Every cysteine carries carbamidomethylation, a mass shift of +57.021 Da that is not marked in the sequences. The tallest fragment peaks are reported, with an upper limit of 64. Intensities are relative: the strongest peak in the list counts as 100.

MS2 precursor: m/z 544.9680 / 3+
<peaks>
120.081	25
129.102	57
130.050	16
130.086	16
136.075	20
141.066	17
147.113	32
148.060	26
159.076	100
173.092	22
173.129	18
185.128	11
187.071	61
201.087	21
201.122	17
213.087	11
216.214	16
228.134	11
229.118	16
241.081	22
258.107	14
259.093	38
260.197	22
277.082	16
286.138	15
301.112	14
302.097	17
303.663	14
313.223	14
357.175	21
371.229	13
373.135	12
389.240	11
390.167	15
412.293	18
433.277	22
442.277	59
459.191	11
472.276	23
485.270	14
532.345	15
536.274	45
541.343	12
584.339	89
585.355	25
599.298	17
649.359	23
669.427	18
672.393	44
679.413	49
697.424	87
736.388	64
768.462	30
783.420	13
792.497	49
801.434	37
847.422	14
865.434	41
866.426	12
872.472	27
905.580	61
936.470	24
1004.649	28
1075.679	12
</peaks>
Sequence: KAIVDGLAESIM(+15.99)ELK
Certainty: 99%
Modifications: oxidation on M12
Elemental formula: C71H125N17O24S
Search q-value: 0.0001
Species: Streptococcus mutans
Precursor neutral mass: 1631.882 Da
Residues the ladder does not order: K1-I3, D5-G6
Fragment ions: 129.102 y1-H2O, 130.086 y1-NH3, 147.113 y1, 260.197 y2, 286.138 int(DGL), 313.223 b3, 357.175 int(DGLA), 371.229 y3-H2O, 389.240 y3, 390.167 int(IM(+15.99)E), 412.293 b4, 472.276 y4-CH4SO, 536.274 y4, 584.339 b6, 649.359 y5, 669.427 a7, 672.393 y6-CH4SO, 679.413 b7-H2O, 697.424 b7, 736.388 y6, 768.462 b8, 801.434 y7-CH4SO, 847.422 y7-H2O, 865.434 y7, 872.472 y8-CH4SO, 936.470 y8

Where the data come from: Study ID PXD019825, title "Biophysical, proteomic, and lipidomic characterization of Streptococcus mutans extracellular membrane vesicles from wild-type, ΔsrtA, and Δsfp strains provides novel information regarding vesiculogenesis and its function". The sample originates from Streptococcus mutans serotype C. Recorded for this sample: material: cytoplasmic membrane; medium: Terleckyj defined medium; genotype: wild type. Proteolytic enzyme: trypsin. Acquisition was done on Q Exactive HF.